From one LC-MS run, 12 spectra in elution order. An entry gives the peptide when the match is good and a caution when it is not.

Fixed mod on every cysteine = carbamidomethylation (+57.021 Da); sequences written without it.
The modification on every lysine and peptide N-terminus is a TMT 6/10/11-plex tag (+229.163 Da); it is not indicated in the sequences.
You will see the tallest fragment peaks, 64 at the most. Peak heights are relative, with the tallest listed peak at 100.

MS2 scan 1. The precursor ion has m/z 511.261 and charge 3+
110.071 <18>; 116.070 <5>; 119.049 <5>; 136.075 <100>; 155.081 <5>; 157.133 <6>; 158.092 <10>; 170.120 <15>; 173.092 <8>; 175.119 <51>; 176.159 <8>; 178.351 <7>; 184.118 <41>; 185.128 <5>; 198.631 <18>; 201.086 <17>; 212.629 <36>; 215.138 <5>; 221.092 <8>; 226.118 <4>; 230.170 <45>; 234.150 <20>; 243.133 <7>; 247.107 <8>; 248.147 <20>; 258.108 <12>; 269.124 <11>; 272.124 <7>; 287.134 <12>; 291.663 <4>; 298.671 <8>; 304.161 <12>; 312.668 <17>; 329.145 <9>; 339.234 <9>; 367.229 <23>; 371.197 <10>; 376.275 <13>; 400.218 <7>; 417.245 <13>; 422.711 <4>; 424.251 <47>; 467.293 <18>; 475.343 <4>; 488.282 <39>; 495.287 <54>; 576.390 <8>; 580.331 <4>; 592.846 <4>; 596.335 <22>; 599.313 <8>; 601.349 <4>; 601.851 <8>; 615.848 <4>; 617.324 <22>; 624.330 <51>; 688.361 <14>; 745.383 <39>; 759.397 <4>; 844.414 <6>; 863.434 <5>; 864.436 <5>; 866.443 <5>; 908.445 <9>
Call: HGAEYGAEALER
Match probability: 99%
Explained intensity: 81%; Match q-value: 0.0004
Peak labels: Imm-H = 110.071, Imm-Y = 136.075, int. AL-CO = 157.133, y1-NH3 = 158.092, int. AE-CO = 173.092, y1 = 175.119, b1++ = 184.118, int. AL = 185.128, int. AE = 201.086, b2++ = 212.629, int. LE-CO = 215.138, int. YG = 221.092, tag ion = 230.170, int. LE = 243.133, b3++ = 248.147, int. GAE = 258.108, int. AEA = 272.124, y2-NH3 = 287.134, y2 = 304.161, b4++ = 312.668, int. GAEA = 329.145, a1 = 339.234, b1 = 367.229, y3-NH3 = 400.218, y3 = 417.245, b6++ = 422.711, b2 = 424.251, a3 = 467.293, y4 = 488.282, b3 = 495.287, a4 = 596.335, y5-H2O = 599.313, y5 = 617.324, b4 = 624.330, y6 = 688.361, y7 = 745.383, b6 = 844.414, y8 = 908.445

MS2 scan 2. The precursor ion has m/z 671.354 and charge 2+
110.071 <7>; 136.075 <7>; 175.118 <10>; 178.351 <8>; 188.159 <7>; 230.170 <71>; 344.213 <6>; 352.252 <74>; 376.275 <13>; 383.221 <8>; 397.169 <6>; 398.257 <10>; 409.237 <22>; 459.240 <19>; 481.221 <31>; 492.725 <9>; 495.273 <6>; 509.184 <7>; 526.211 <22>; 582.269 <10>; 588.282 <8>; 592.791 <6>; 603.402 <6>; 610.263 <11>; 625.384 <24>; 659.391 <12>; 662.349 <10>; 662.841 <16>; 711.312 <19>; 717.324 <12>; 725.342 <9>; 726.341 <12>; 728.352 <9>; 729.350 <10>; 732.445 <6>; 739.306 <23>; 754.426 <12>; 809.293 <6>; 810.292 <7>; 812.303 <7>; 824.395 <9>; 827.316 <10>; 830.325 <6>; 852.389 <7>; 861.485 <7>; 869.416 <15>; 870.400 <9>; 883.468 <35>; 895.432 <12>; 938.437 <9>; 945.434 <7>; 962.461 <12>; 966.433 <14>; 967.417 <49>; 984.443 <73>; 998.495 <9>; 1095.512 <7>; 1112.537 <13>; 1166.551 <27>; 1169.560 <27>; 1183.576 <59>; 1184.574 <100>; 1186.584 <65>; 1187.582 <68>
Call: NDEELNK with a sodium ion in place of a proton (+21.982 Da) (unlocalised)
Match probability: 40%
Alternative assignments: something else, 60%
Peak labels: tag ion = 230.170, b1 = 344.213, y1 = 376.275, b2 = 459.240, b3 = 588.282, y3 = 603.402, p-H2O++ = 662.349, p-NH3++ = 662.841, a4 = 711.312, b4 = 739.306, y4 = 754.426, a5 = 824.395, b5 = 852.389, y5 = 883.468, a6 = 938.437, b6 = 966.433, y6 = 998.495

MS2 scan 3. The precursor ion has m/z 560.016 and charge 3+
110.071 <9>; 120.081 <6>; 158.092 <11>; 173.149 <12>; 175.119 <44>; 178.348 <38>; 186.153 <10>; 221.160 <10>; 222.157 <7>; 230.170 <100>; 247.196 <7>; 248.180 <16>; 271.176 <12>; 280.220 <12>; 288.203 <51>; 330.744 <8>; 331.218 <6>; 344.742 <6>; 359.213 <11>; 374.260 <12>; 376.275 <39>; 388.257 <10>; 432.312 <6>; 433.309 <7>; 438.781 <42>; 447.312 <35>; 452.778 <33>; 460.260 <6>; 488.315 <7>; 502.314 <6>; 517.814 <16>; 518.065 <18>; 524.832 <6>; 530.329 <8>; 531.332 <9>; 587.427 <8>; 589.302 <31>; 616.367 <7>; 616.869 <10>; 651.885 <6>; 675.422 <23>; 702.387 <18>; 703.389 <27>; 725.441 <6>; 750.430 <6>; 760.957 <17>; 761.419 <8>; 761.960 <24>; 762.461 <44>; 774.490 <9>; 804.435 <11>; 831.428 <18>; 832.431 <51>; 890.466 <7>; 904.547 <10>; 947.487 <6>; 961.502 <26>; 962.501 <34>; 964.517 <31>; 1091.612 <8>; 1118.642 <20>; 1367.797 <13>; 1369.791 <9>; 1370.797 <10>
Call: KTSEVDLAK
Match probability: 99%
Explained intensity: 29%; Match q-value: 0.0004
Peak labels: tag ion = 230.170, b2++ = 344.742, y1 = 376.275, b3++ = 388.257, y2 = 447.312, b4++ = 452.778, b5++ = 502.314, b1 = 587.427, b7++ = 616.367, b7++ iso1 = 616.869, b8++ = 651.885, y4 = 675.422, y5 = 774.490, b4 = 904.547, y8 = 1091.612, b6 = 1118.642

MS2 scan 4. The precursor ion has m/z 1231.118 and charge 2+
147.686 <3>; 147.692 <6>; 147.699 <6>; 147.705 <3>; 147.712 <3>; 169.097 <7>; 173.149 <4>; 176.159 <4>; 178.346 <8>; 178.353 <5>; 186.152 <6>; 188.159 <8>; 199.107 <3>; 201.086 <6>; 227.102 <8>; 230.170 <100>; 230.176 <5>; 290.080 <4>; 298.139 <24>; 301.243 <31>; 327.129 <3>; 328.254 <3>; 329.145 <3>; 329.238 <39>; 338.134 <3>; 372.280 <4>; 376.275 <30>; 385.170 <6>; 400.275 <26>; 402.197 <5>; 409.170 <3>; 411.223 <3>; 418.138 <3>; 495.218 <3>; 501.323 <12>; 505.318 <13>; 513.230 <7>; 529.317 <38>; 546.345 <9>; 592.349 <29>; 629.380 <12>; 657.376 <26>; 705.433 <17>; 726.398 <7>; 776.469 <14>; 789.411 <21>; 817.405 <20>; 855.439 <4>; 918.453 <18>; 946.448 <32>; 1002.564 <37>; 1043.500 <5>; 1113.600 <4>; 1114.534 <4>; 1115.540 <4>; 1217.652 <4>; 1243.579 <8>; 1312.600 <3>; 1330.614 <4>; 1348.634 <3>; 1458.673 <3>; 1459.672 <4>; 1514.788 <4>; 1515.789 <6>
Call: VAEQCEPAESQPEALSEK isolated at M+1
Match probability: 99%
Explained intensity: 86%; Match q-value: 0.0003
Peak labels: int. PA = 169.097, int. EP-CO = 199.107, int. AE = 201.086, int. EP = 227.102, tag ion = 230.170, int. CE = 290.080, int. EPA = 298.139, a1 = 301.243, int. AEQ = 329.145, b1 = 329.238, a2 = 372.280, y1 = 376.275, int. PAES = 385.170, b2 = 400.275, int. PEAL = 411.223, int. EQC = 418.138, a3 = 501.323, y2 = 505.318, int. PAESQ = 513.230, b3 = 529.317, y3 = 592.349, a4 = 629.380, b4 = 657.376, y4 = 705.433, y5 = 776.469, a5 = 789.411, b5 = 817.405, a6 = 918.453, b6 = 946.448, y7 = 1002.564, b7 = 1043.500, y8-NH3 = 1113.600, b8 = 1114.534, b8 iso1 = 1115.540, y9 = 1217.652, b9 = 1243.579, b10-H2O = 1312.600, b10 = 1330.614, b11 = 1458.673, b11 iso1 = 1459.672, y12 = 1514.788, y12 iso1 = 1515.789

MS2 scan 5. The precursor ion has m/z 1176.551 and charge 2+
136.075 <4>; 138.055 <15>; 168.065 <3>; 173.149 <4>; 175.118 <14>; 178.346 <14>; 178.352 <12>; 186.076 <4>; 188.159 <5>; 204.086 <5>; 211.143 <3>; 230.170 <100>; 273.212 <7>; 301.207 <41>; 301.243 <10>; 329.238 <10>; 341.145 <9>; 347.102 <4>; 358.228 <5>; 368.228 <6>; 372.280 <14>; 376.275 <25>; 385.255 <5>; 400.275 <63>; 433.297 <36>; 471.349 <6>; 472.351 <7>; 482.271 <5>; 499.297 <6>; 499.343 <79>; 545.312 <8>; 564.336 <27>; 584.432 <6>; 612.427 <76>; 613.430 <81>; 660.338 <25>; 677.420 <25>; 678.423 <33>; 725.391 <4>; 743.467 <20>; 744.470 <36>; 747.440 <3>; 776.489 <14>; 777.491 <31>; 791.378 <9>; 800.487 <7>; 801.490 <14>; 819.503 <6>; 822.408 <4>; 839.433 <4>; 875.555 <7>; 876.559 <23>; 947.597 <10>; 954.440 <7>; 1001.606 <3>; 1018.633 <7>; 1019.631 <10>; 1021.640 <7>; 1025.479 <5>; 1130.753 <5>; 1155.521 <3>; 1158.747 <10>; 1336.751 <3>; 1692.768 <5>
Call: VTDDMYAEQTENPENPLR isolated at M+1
Match probability: 80%
Alternative assignments: VTDDMYAEQ[+0.9840]TENPENPLR, 5%
The extra dalton could be deamidation or an isotope peak.
Peak labels for the first candidate: Imm-Y = 136.075, y1 = 175.118, tag ion = 230.170, a1 = 301.243, b1 = 329.238, y3-NH3 = 368.228, y3 = 385.255, y4-NH3 = 482.271, y4 = 499.297, b3 = 545.312, b4 = 660.338, y6 = 725.391, b5 = 791.378, y7-NH3 = 822.408, y7 = 839.433, b6 = 954.440, b7 = 1025.479

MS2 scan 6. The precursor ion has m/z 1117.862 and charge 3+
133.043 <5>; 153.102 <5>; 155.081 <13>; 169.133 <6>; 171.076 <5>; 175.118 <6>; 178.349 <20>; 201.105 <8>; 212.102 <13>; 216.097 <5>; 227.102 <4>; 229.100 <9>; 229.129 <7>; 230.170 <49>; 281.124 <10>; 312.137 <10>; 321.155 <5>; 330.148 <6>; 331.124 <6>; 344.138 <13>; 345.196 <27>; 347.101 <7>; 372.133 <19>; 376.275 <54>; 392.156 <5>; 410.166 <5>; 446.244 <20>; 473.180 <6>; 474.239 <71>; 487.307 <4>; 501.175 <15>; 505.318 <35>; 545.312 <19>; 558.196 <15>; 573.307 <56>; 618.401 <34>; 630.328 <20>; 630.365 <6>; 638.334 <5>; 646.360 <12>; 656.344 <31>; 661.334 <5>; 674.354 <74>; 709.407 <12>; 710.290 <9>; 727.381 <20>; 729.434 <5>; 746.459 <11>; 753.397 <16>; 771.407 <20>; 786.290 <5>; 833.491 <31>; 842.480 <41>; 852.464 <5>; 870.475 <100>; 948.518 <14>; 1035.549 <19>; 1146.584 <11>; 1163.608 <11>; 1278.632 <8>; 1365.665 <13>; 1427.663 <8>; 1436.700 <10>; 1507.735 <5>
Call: DEVTPVPGGCEGPMTSAASDQSDSQLEK isolated at M+1
Match probability: 99%
Explained intensity: 84%; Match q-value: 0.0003
Peak labels: Imm-C(cam) = 133.043, int. PG = 155.081, int. PM-CO = 201.105, int. PGG = 212.102, int. QS = 216.097, int. PM = 229.100, tag ion = 230.170, int. PMT-H2O = 312.137, int. PMT = 330.148, int. SDQ = 331.124, b1 = 345.196, int. GCE = 347.101, int. PGGC = 372.133, y1 = 376.275, a2 = 446.244, b2 = 474.239, y2-H2O = 487.307, int. PGGCE = 501.175, y2 = 505.318, a3 = 545.312, int. PGGCEG = 558.196, b3 = 573.307, y3 = 618.401, a4 = 646.360, b4-H2O = 656.344, b4 = 674.354, y4-NH3 = 729.434, y4 = 746.459, b5-H2O = 753.397, b5 = 771.407, y5 = 833.491, a6 = 842.480, b6-H2O = 852.464, b6 = 870.475, y6 = 948.518, y7 = 1035.549, y8-NH3 = 1146.584, y8 = 1163.608, y9 = 1278.632, y10 = 1365.665, b12 = 1427.663, y11 = 1436.700, y12 = 1507.735

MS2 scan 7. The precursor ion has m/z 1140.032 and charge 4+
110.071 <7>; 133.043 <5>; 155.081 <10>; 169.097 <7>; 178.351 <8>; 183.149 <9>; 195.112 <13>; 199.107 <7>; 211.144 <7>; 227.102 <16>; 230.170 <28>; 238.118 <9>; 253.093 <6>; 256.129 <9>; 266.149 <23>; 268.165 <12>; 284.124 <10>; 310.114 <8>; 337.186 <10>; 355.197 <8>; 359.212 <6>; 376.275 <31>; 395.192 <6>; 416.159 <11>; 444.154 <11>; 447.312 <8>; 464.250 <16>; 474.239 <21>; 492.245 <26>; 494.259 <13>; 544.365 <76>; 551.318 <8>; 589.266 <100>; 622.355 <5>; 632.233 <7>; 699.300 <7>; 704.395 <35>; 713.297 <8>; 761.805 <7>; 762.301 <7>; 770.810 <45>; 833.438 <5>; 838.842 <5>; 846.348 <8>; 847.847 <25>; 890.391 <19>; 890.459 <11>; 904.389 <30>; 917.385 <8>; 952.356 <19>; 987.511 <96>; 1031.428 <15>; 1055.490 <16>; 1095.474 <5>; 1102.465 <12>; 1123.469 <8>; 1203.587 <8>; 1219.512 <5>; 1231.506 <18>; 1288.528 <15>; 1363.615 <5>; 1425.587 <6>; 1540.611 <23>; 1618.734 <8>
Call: EDDPCANAEGHDPGLPLGSLTAPPAPEPSACSEPGECPAK isolated at M+1
Match probability: 99%
Explained intensity: 90%; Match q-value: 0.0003
Peak labels: Imm-H = 110.071, Imm-C(cam) = 133.043, int. PG = 155.081, int. AP = 169.097, int. LP-CO = 183.149, int. PP = 195.112, int. PE-CO = 199.107, int. LP = 211.144, int. PE = 227.102, tag ion = 230.170, int. PSA-H2O = 238.118, int. HD = 253.093, int. PSA = 256.129, int. APP = 266.149, int. PGL = 268.165, int. EPG = 284.124, int. GHD = 310.114, int. APPA = 337.186, int. PLGS = 355.197, b1 = 359.212, y1 = 376.275, int. PAPE = 395.192, int. PSAC = 416.159, int. DPCA = 444.154, y2 = 447.312, b2 = 474.239, int. PPAPE = 492.245, y7++ = 494.259, y3 = 544.365, b3 = 589.266, int. PSACSE = 632.233, y4 = 704.395, b11++ = 713.297, b12-H2O++ = 761.805, b12-NH3++ = 762.301, b12++ = 770.810, y5 = 833.438, b14-H2O++ = 838.842, b5 = 846.348, b14++ = 847.847, y6 = 890.459, b15++ = 904.389, b6 = 917.385, y7 = 987.511, b7 = 1031.428, y18++ = 1055.490, b8 = 1102.465, y9 = 1203.587, b9 = 1231.506, b10 = 1288.528, y10 = 1363.615, b11 = 1425.587, b12 = 1540.611, y13 = 1618.734

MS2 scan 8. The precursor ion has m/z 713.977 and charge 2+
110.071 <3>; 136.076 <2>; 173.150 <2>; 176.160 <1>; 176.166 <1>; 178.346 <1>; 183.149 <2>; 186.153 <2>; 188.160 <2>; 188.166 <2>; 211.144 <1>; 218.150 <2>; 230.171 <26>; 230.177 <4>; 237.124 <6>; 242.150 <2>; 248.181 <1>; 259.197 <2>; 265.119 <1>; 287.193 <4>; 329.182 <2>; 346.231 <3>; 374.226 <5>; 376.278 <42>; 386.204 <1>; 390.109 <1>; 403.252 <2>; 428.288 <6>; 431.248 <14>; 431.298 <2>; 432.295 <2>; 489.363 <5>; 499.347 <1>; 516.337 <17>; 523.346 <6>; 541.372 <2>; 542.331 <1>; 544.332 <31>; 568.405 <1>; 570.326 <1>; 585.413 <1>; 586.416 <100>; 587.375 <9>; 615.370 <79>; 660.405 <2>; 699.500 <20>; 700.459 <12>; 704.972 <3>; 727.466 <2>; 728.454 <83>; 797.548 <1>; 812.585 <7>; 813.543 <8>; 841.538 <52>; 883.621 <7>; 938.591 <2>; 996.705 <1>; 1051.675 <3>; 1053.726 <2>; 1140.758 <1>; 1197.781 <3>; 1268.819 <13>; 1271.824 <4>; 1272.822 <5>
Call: GSGLALLPLK
Match probability: 90%
Explained intensity: 86%; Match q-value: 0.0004
Peak labels: int. LP-CO = 183.149, int. LP = 211.144, tag ion = 230.171, int. GLA = 242.150, a1 = 259.197, b1 = 287.193, int. SGLA = 329.182, a2 = 346.231, b2 = 374.226, y1 = 376.278, a3 = 403.252, b3 = 431.248, y2 = 489.363, a4 = 516.337, b4 = 544.332, y3-H2O = 568.405, y3 = 586.416, a5 = 587.375, b5 = 615.370, y4 = 699.500, a6 = 700.459, p-H2O++ = 704.972, b6 = 728.454, y5 = 812.585, a7 = 813.543, b7 = 841.538, y6 = 883.621, b8 = 938.591, y7 = 996.705, b9 = 1051.675, y8 = 1053.726, y9 = 1140.758

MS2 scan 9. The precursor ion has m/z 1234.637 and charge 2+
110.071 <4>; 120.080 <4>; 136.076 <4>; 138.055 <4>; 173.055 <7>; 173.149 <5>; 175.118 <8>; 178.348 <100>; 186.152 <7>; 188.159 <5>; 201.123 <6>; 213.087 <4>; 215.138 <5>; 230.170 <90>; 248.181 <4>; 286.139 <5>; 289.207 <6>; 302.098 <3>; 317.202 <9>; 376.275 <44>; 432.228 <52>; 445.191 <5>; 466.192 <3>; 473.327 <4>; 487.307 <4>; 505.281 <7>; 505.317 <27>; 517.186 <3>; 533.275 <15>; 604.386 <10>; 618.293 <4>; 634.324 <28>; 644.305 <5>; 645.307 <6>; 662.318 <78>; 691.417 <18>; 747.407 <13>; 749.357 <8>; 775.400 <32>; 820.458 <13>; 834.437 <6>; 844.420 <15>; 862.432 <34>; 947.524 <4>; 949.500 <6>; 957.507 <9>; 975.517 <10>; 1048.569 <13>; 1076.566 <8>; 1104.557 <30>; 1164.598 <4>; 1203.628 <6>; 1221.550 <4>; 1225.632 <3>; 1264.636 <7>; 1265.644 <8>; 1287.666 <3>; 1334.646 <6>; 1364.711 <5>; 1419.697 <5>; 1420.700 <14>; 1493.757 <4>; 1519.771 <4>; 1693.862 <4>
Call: SDTEISLEVTDVEESVEK isolated at M+1
Match probability: 99%
Explained intensity: 74%; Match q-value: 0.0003
Peak labels: int. IS = 201.123, tag ion = 230.170, a1 = 289.207, b1 = 317.202, y1 = 376.275, b2 = 432.228, int. EVTD = 445.191, y2-H2O = 487.307, a3 = 505.281, y2 = 505.317, b3 = 533.275, y3 = 604.386, a4 = 634.324, b4-H2O = 644.305, b4-H2O iso1 = 645.307, b4 = 662.318, y4 = 691.417, a5 = 747.407, b5 = 775.400, y5 = 820.458, a6 = 834.437, b6-H2O = 844.420, b6 = 862.432, a7 = 947.524, y6 = 949.500, b7-H2O = 957.507, b7 = 975.517, y7 = 1048.569, a8 = 1076.566, b8 = 1104.557, b9 = 1203.628, p-NH3++ = 1225.632, y9 = 1264.636, y9 iso1 = 1265.644, b11 = 1419.697, b11 iso1 = 1420.700

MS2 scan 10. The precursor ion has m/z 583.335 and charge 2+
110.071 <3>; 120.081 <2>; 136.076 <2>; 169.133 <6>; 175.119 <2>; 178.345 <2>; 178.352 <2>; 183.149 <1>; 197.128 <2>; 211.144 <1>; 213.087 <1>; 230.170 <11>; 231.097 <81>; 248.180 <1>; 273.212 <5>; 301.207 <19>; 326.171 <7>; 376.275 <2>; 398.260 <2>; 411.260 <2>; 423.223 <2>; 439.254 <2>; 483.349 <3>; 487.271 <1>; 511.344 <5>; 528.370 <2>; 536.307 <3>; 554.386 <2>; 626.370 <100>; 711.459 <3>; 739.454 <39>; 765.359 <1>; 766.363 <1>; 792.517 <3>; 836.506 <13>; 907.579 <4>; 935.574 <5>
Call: APLDIPVPD
Match probability: 99%
Explained intensity: 92%; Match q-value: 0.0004
Peak labels: int. PV-CO = 169.133, int. PL-CO = 183.149, int. PV = 197.128, int. PL = 211.144, y2-H2O = 213.087, tag ion = 230.170, y2 = 231.097, a1 = 273.212, b1 = 301.207, int. PLD = 326.171, b2 = 398.260, int. PLDI = 439.254, a3 = 483.349, b3 = 511.344, int. PLDIP = 536.307, b4 = 626.370, a5 = 711.459, b5 = 739.454, b6 = 836.506, a7 = 907.579, b7 = 935.574

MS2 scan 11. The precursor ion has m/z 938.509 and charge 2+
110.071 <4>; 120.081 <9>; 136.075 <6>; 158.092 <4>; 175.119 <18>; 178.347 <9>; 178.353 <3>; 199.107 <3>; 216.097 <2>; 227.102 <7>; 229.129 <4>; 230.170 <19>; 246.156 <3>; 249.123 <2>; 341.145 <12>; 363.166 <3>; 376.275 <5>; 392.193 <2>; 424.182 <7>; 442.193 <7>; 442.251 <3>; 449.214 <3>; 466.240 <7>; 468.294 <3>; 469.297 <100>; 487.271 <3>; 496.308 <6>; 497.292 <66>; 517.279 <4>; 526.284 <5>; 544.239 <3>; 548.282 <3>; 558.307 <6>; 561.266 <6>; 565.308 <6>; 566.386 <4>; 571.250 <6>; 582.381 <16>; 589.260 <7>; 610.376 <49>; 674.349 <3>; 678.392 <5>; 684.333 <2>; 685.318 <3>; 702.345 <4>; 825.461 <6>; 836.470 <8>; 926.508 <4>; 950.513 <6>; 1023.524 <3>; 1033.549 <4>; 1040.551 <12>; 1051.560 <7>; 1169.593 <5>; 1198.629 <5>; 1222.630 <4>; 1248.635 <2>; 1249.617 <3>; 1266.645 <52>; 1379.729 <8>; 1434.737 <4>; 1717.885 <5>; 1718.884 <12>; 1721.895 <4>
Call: D[-18.0106]GLLPENTFIVGYAR
Match probability: 85%
Alternative assignments: something else, 15%
Explained intensity: 82%; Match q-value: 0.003
Peak labels: Imm-F = 120.081, Imm-Y = 136.075, y1-NH3 = 158.092, y1 = 175.119, int. PE-CO = 199.107, int. NT = 216.097, int. PE = 227.102, y2-NH3 = 229.129, tag ion = 230.170, y2 = 246.156, int. TF = 249.123, int. PEN = 341.145, int. NTF = 363.166, y3-NH3 = 392.193, int. PENT = 442.193, y4-NH3 = 449.214, y4 = 466.240, a3 = 469.297, b3 = 497.292, y5-NH3 = 548.282, y5 = 565.308, a4 = 582.381, int. PENTF = 589.260, b4 = 610.376, y6 = 678.392, int. PENTFI = 702.345, y7 = 825.461, b6 = 836.470, y8 = 926.508, b7 = 950.513, y9-NH3 = 1023.524, b8-H2O = 1033.549, y9 = 1040.551, b8 = 1051.560, y10 = 1169.593, b9 = 1198.629, y11-H2O = 1248.635, y11-NH3 = 1249.617, y11 = 1266.645, y12 = 1379.729

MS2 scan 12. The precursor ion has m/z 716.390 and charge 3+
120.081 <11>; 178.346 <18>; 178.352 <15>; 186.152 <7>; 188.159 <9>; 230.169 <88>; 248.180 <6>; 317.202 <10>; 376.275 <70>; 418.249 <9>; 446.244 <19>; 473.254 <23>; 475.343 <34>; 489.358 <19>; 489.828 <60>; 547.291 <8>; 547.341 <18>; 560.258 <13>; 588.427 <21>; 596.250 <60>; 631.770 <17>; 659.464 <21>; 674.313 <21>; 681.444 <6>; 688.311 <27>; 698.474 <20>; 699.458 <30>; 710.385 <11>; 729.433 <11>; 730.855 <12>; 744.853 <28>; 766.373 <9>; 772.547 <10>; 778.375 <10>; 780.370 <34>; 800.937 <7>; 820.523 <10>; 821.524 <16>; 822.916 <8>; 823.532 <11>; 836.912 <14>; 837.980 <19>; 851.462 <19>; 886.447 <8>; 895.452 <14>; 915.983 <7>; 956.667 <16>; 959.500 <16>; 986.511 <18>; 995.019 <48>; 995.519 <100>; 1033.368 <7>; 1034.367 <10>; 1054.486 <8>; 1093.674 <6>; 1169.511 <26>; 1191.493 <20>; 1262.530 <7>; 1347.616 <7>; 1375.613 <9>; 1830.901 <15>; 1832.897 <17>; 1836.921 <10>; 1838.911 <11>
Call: SETSGSFEDALLAIVK + a sodium ion in place of a proton (+21.982 Da) (site open)
Match probability: 90%
Peak labels: Imm-F = 120.081, tag ion = 230.169, b1 = 317.202, y1 = 376.275, a2 = 418.249, b2 = 446.244, y2 = 475.343, b3 = 547.291, y8++ = 547.341, y3 = 588.427, y4 = 659.464, p-H2O+++ = 710.385, y5 = 772.547, b6 = 778.375, y13++ = 800.937, y14++ = 851.462, y15++ = 915.983, y7 = 956.667, b8 = 1054.486, y8 = 1093.674, b9 = 1191.493, b10 = 1262.530, a11 = 1347.616, b11 = 1375.613

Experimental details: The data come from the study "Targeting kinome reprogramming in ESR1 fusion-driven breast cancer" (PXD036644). Species in the dataset: Homo sapiens and Mus musculus. Experimental condition: material: patient-derived xenograft tumor; clinical group: ER-positive breast cancer; fraction: 05. Digested with trypsin. Recorded with HCD fragmentation (instrument: LTQ Orbitrap).